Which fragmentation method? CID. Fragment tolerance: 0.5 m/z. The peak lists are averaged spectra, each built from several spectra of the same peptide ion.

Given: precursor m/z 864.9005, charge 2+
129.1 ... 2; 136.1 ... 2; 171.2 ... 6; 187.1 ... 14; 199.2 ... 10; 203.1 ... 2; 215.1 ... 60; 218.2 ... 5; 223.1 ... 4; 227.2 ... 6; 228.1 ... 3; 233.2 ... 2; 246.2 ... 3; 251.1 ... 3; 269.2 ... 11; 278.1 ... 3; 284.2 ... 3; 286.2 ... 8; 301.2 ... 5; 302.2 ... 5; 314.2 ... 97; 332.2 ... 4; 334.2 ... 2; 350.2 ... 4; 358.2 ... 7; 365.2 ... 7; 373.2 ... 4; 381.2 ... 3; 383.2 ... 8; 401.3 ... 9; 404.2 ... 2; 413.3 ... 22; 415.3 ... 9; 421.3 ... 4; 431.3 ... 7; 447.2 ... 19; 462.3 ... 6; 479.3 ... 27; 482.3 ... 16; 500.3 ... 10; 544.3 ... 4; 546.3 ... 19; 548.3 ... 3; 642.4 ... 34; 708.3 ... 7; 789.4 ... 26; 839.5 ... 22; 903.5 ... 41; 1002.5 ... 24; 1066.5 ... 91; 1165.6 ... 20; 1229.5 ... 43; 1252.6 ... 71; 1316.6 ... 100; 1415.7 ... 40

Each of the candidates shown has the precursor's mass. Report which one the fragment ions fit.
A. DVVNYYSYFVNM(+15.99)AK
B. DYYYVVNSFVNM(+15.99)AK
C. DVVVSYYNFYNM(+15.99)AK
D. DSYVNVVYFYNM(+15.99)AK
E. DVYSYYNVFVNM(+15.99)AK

Answer: C
b and y ions with a match: 7 for A, 3 for B, 15 for C, 6 for D and 4 for E.

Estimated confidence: very high
Fragment assignments:
mz,ion
129.1,y1-H2O
136.1,immonium Y
187.1,a2
215.1,b2
218.2,y2
286.2,a3
314.2,b3
365.2,y3
413.3,b4
462.3,y4-NH3
479.3,y4
482.3,b5-H2O
500.3,b5
642.4,y5
708.3,y11 2+
789.4,y6
903.5,y7
1066.5,y8
1229.5,y9
1316.6,y10
1415.7,y11